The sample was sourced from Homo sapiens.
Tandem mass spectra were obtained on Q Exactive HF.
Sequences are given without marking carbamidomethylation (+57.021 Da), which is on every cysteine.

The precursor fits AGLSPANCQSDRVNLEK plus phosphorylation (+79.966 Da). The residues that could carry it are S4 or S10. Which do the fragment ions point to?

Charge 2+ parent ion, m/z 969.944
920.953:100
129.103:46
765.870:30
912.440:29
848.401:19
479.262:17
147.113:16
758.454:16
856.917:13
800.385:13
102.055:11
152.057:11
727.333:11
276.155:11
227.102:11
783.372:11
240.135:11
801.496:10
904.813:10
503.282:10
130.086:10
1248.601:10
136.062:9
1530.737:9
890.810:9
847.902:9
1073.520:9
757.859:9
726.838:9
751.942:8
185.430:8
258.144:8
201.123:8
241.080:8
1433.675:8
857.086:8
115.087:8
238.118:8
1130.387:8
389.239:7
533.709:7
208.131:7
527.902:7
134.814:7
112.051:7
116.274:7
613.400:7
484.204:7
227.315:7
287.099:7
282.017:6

S4 carries the modification: AGLS[+79.9663]PANCQSDRVNLEK. Ion(s) y13(2+) at 765.870, y10 at 1248.601 and y13 at 1530.737: match for S4, no match for S10.

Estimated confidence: very high, 99%
Marked peaks:
m/z 102.055: imm E
m/z 129.103: y1-18
m/z 130.086: y1-17
m/z 147.113: y1
m/z 258.144: y2-18
m/z 276.155: y2
m/z 389.239: y3
m/z 479.262: b6-98
m/z 503.282: y4
m/z 726.838: b14-98(2+)
m/z 727.333: b14-98(2+) 13C
m/z 758.454: y6
m/z 765.870: y13(2+)
m/z 783.372: b15-98(2+)
m/z 800.385: y14-98(2+)
m/z 847.902: b16-98(2+)
m/z 856.917: y15-98(2+)
m/z 920.953: precursor-98(2+)
m/z 1248.601: y10
m/z 1433.675: y12
m/z 1530.737: y13